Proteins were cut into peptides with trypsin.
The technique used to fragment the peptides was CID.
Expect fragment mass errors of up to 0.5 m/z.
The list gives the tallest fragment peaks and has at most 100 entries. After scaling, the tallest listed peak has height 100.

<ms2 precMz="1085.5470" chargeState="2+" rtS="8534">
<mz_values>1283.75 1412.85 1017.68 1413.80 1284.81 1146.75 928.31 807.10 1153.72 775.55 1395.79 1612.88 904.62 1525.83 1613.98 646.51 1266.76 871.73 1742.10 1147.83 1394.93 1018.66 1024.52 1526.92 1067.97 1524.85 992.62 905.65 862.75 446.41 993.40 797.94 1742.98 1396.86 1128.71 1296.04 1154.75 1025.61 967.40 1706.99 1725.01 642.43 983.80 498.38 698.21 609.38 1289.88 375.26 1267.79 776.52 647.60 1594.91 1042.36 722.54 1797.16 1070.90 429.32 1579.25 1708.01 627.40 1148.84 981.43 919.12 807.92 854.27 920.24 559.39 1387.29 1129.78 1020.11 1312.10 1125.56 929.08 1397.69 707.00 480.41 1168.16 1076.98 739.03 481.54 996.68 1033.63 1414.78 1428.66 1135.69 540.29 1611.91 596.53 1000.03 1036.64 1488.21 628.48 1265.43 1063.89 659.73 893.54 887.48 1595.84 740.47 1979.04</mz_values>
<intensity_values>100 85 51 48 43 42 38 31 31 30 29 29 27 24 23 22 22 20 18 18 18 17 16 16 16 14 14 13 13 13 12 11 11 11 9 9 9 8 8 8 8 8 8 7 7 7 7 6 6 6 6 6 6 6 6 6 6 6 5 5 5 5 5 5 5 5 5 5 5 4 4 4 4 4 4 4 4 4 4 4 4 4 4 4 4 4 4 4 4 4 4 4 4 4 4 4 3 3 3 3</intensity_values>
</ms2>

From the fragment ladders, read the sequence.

The precursor is at m/z 1085.5470, its charge is 2+, and its neutral mass is 2169.079 Da.

Take water plus a proton (19.018) as the start and read the y series from the C-terminus:
y? 375.26: +356.24 = a gap, left open
y? 446.41: +71.15 = A
y? 559.39: +112.98 = L/I
y? 646.51: +87.12 = S
y? 775.55: +129.04 = E
y? 904.62: +129.07 = E
y? 1017.68: +113.06 = L/I
y? 1146.75: +129.07 = E
y? 1283.75: +137.00 = H
y? 1412.85: +129.10 = E
y? 1525.83: +112.98 = L/I
y? 1612.88: +87.05 = S
y? 1742.10: +129.22 = E
Step from the final y ion to the whole peptide (MH+): 427.99 = a gap, left open

b-ion series, N-terminus onward, starting at 1.007 (a proton):
b? 1024.52: +1023.51 = a gap, left open
b? 1153.72: +129.20 = E
b? 1266.76: +113.04 = L/I
b? 1395.79: +129.03 = E
b? 1524.85: +129.06 = E
b? 1611.91: +87.06 = S

That gives <gap 427.99>ESLEHELEESLA<gap 356.24>; these steps do not settle the rest. Read L as L or I.

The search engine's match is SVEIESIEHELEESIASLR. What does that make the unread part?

Gap 427.99 -> SVEI (428.227)
Gap 356.24 -> SLR (356.217)
Whole peptide: calculated 2169.080 Da, measured 2169.079.

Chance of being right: 99%
Matched peaks: 1283.75 y11, 1412.85 y12, 1017.68 y9, 1413.80 y12 13C, 1284.81 y11 13C, 1146.75 y10, 928.31 y16++, 807.10 y14++, 1153.72 b10, 775.55 y7, 1395.79 b12, 1612.88 y14, 904.62 y8, 1525.83 y13, 1613.98 y14 13C, 646.51 y6, 1266.76 b11, 871.73 y15++, 1742.10 y15, 1147.83 y10 13C, 1018.66 y9 13C, 1024.52 b9, 1526.92 y13 13C, 1524.85 b13, 992.62 y17++, 905.65 y8 13C, 446.41 y4, 1742.98 y15 13C, 1396.86 b12 13C, 1128.71 y10-H2O, 1154.75 b10 13C, 1025.61 b9 13C, 1706.99 b15-H2O, 642.43 y11++, 375.26 y3, 1267.79 b11 13C, 776.52 y7 13C, 647.60 y6 13C, 1594.91 y14-H2O, 1708.01 b15-H2O 13C, 627.40 b6-H2O, 559.39 y5, 707.00 y12++, 996.68 a9, 1135.69 b10-H2O, 540.29 b5-H2O, 1611.91 b14, 740.47 b7-H2O